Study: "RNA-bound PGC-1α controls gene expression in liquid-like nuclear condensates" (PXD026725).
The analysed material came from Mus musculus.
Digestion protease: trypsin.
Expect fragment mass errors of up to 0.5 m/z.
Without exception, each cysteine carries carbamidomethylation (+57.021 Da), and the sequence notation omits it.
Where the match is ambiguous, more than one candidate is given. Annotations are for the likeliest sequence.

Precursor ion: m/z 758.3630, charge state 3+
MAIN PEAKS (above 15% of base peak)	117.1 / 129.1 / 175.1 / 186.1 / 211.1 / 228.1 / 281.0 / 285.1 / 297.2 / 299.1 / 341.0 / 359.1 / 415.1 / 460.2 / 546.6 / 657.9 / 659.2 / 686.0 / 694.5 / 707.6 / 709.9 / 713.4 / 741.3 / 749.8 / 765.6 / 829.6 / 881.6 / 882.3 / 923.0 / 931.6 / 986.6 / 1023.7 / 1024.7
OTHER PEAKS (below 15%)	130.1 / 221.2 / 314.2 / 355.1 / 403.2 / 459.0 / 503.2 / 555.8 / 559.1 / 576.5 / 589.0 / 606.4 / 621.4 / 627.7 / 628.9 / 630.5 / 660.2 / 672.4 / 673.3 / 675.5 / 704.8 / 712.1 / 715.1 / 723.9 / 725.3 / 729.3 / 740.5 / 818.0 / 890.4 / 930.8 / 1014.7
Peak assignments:
* 175.1 = y1
* 211.1 = b2-NH3
* 228.1 = b2
* 285.1 = b3
* 314.2 = y2-NH3
* 460.2 = y3
* 709.9 = y12(2+)
* 881.6 = y15(2+)
* 1023.7 = y18(2+)
Best match: VQGQVSQQGQVEAEETDERR - 0.90
Formula: C90H149N31O38
Monoisotopic mass: 2272.0680 Da
Protein match: Leukocyte receptor cluster member 1 homolog (Leng1, Q9DB98)
Position in protein: 218-237
Measured neutral mass: 2272.067 Da
Residues the ladder does not order: V1-Q2, Q4-V5, S6-Q8, G9-D17, E18-R19